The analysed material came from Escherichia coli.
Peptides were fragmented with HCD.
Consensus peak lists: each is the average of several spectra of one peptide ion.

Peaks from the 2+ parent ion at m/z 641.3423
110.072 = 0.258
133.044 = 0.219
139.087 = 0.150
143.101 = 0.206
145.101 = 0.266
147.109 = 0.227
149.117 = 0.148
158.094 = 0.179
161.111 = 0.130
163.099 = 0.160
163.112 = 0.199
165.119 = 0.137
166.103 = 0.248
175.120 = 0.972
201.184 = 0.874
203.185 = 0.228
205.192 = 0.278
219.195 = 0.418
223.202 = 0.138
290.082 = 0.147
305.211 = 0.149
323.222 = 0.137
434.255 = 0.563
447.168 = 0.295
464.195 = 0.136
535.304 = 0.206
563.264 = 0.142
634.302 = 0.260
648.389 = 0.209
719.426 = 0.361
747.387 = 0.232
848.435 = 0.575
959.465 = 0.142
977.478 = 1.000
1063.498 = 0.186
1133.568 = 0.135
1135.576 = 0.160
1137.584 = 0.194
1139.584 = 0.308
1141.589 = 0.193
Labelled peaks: 175.120: y1, 464.195: y3, 563.264: y4, 634.302: y5, 747.387: y6, 848.435: y7, 434.255: b1, 535.304: b2, 648.389: b3, 719.426: b4, 158.094: y1-17, 447.168: y3-17, 133.044: Imm-C(cam), 305.211: tag ion
Peptide matches: {"(+304.21)-ETLAVC(+57.02)ER": 0.99}
Formula: C46[13C]7H92N15[15N]O18S
Theoretical neutral mass: 1280.6701 Da
Taxon: Escherichia coli
Residues the ladder does not order: C6-E7